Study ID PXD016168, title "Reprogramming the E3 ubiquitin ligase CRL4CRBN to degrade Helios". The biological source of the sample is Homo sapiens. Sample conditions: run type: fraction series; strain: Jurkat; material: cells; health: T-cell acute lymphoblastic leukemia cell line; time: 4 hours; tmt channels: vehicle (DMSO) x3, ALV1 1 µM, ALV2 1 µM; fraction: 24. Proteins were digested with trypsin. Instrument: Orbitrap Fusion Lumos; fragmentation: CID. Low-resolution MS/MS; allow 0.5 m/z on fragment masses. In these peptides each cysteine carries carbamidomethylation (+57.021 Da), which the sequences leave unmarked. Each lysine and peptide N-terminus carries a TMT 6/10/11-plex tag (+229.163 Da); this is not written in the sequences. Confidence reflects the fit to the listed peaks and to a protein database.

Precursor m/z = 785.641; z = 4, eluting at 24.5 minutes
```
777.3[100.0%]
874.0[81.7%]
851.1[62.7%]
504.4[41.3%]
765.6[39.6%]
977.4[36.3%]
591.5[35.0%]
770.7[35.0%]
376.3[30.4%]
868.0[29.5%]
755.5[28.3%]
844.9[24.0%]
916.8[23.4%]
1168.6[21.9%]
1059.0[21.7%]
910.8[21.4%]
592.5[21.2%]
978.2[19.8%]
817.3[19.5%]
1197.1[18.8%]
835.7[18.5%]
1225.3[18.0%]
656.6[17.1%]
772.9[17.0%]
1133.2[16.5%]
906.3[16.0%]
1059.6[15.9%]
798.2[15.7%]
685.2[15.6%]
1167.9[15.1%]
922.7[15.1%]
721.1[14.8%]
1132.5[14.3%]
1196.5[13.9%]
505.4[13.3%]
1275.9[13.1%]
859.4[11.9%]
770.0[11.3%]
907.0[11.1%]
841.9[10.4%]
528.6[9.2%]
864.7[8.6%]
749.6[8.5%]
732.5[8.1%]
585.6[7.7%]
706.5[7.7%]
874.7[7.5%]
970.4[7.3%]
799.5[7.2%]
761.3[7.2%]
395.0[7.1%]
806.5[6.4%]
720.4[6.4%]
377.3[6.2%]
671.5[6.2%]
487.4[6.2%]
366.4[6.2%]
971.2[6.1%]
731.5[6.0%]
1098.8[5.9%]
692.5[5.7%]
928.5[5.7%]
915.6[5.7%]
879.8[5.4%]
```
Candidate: GQQQQQQQQGAVGHGYYM(ox)AGGTSQK
Confidence: confident, 99%
Other candidates: none
Chemical formula: C126[13C]8H209N39[15N]2O44S; Theoretical neutral mass: 3138.5307 Da; Explained intensity: 32%; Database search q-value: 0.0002; Neutral mass: 3138.535 Da
Labelled peaks: y14²⁺ (851.1), y2 (504.4), b16²⁺ (977.4), y3 (591.5), y1 (376.3), b17²⁺ (1059.0), y12²⁺ (772.9), b19²⁺ (1167.9), b18²⁺ (1132.5), b20²⁺ (1196.5), y2+i (505.4), b12²⁺ (770.0), y5 (749.6), y5-NH3 or y19-H2O³⁺ (732.5), b5 (799.5), y6 (806.5), y1+i (377.3), b4 (671.5), y2-NH3 (487.4), y5-H2O (731.5), y4 (692.5)